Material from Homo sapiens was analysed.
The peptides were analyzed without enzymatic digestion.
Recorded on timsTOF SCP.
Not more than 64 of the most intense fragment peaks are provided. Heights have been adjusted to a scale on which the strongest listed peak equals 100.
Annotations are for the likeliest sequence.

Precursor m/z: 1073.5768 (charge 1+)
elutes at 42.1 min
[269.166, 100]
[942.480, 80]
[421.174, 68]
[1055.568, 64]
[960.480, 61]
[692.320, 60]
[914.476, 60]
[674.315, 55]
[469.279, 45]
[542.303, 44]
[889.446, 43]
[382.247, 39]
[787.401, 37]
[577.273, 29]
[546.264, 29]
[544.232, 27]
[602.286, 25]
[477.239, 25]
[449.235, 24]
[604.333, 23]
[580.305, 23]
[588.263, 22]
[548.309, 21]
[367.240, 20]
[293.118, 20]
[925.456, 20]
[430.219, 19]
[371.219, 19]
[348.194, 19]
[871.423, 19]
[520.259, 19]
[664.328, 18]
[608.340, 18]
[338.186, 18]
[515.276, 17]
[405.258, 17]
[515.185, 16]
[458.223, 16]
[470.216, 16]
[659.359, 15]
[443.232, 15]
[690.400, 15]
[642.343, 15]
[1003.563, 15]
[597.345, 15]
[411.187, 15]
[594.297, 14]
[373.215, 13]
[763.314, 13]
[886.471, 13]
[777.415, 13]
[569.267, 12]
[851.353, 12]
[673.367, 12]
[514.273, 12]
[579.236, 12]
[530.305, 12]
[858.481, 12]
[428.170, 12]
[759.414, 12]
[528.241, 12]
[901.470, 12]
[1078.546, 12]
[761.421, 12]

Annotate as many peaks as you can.
269.166: y(2) +HI | 382.247: y(3) +L | 469.279: y(4) +S | 597.345: y(5) +Q | 889.446: y(7) +YE | 348.194: b(3) +ALY | 477.239: b(4) +E | 692.320: b(6) +QS | 942.480: b(8) +LH | 580.305: y(5)-NH3 | 871.423: y(7)-H2O | 588.263: b(5)-NH3 | 674.315: b(6)-H2O | 787.401: b(7)-H2O | 925.456: b(8)-NH3 | 449.235: a(4) | 664.328: a(6) | 914.476: a(8) | 1055.568: p-H2O | 293.118: internal YE | 338.186: internal SLH | 421.174: internal YEQ | 458.223: internal EQSL

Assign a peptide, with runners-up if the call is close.
1. ALYEQSLHI, probability 99%

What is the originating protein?
COP9 signalosome complex subunit 2 (COPS2, P61201), residues 216 to 224.

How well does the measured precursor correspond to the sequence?
Theoretical m/z = 1073.5626, thus error = +13.2 ppm.

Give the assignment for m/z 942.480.
The signal at m/z 942.480 corresponds to b(8), namely the first 8 residues (ALYEQSLH), charge 1+.